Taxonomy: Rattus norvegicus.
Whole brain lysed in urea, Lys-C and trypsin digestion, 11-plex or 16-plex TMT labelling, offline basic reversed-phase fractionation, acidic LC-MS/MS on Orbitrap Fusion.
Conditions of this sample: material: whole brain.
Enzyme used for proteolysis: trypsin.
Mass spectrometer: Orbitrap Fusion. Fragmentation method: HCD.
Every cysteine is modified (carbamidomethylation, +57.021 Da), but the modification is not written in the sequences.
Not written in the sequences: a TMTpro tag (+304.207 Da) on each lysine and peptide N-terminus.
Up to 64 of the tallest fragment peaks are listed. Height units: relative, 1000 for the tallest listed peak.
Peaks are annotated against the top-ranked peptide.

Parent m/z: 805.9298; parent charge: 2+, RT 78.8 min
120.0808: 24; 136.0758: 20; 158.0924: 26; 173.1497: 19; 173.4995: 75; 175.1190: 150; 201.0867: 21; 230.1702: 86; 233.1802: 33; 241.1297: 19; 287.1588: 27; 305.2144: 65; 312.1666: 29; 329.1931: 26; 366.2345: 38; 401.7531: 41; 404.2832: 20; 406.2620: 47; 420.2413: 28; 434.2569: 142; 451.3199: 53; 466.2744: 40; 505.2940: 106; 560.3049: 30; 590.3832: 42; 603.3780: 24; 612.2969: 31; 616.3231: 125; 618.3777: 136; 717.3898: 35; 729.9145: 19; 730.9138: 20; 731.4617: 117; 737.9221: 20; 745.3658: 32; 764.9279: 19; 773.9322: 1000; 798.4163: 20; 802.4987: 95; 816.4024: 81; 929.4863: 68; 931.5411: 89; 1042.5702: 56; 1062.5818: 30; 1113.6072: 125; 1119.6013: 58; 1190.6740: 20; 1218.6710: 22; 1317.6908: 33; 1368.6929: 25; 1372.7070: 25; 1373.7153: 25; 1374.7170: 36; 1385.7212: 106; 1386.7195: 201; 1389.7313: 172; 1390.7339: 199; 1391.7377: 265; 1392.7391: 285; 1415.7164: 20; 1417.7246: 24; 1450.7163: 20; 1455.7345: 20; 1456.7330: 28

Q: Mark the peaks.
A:
773.9322 → parent-CH4SO^2+
175.1190 → y1
434.2569 → b1
618.3777 → b3
1113.6072 → y11-CH4SO
616.3231 → y6-CH4SO
731.4617 → b4
505.2940 → b2
802.4987 → b5
931.5411 → b6
816.4024 → y8-CH4SO
929.4863 → y9-CH4SO
305.2144 → intact tag
1119.6013 → b8
1042.5702 → y10-CH4SO
406.2620 → a1
590.3832 → a3
745.3658 → y7-CH4SO
1062.5818 → b7
158.0924 → y1-NH3
329.1931 → y3-CH4SO
1218.6710 → b9
1190.6740 → a9

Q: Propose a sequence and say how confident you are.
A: EALLAEMGVAM[+15.9949]R
Estimated confidence: 99%

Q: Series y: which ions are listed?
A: y1.